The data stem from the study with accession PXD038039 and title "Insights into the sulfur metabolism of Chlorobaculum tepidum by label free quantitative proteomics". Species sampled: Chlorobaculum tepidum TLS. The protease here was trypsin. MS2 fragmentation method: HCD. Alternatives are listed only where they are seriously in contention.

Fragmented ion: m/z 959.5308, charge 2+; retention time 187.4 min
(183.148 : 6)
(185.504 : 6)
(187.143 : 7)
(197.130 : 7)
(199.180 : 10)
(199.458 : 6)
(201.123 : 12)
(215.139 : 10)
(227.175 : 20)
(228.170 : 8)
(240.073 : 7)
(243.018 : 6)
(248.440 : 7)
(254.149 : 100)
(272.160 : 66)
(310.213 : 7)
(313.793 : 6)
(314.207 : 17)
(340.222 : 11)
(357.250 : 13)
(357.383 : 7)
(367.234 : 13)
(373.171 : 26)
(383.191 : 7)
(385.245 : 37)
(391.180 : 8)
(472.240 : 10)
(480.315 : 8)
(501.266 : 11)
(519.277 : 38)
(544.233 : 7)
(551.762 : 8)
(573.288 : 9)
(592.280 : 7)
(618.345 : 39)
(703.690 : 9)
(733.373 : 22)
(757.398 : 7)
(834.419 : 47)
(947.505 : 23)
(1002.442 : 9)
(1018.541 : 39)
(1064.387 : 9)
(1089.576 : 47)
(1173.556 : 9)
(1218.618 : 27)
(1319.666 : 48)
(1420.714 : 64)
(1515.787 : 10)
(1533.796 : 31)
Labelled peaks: 187.143 int. LT-CO, 197.130 int. LT-H2O, 199.180 int. IL-CO, 201.123 int. SI, 215.139 int. LT, 227.175 int. IL, 228.170 int. VK, 254.149 b3-H2O, 272.160 b3, 314.207 int. SIL, 357.250 a4, 367.234 b4-H2O, 373.171 y3-H2O, 385.245 b4, 391.180 y3, 472.240 int. DVKE, 480.315 b5-H2O, 501.266 y4-H2O, 519.277 y4, 618.345 y5, 733.373 y6, 834.419 y7, 947.505 y8, 1018.541 y9, 1089.576 y10, 1218.618 y11, 1319.666 y12, 1420.714 y13, 1515.787 y14-H2O, 1533.796 y14
First choice: ASILLTTEAAITDVKEDK
Est. probability: 90%
Other candidates: nothing close
PTMs: none
Chemical formula: C83H144N20O31
Theoretical neutral mass: 1917.0306 Da
Share of listed intensity explained: 85%
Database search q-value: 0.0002
Protein: Chaperonin GroEL (groEL, Q8KF02)
Peptide ends: one end was not made by the enzyme